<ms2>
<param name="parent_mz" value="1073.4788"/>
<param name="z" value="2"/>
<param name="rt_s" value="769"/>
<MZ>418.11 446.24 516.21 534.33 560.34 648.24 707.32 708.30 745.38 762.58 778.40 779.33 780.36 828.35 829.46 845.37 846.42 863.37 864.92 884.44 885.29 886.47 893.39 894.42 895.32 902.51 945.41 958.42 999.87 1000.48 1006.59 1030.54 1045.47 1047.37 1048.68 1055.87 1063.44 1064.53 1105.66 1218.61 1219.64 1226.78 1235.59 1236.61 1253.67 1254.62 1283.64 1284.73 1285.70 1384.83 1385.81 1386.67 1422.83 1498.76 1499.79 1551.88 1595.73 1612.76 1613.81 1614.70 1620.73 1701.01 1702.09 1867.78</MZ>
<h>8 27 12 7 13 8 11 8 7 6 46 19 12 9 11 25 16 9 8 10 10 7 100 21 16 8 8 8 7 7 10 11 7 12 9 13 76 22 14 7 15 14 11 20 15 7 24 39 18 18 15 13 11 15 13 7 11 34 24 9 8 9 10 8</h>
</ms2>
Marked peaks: 446.24: y4+, 560.34: y5+ +N, 707.32: y6+ +M[Oxidation], 778.40: y7+ +A, 893.39: y8+ +D, 1006.59: y9+ +I, 1063.44: y10+ +G, 1283.64: y12+ +GY, 1498.76: y14+ +NT, 1612.76: y15+ +N, 885.29: y17++ +GV, 958.42: y18++ +F, 534.33: b5+, 648.24: b6+ +N, 762.58: b7+ +N, 863.37: b8+ +T, 1253.67: b12+, 1045.47: y10-H2O+, 1595.73: y15-NH3+, 516.21: b5-H2O+, 745.38: b7-NH3+, 845.37: b8-H2O+, 902.51: b9-H2O+, 1235.59: b12-H2O+, 1236.61: b12-NH3+, 1867.78: b18-NH3+, 779.33: y7+ isotope, 894.42: y8+ isotope, 1254.62: b12+ isotope, 1499.79: y14+ isotope, 1613.81: y15+ isotope
Possible sequences:
1) ETFGVNNTGYGIDAM[Oxidation]NPSSR [0.99]
Modified residues: oxidation on M15
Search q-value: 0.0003
Order taken from the database: E1-T2, G4-V5, G9-Y10, P17-R20

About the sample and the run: The peptides result from digestion with trypsin. Instrument of acquisition: LTQ Orbitrap Elite. MS2 resolution: low (0.5 m/z tolerance).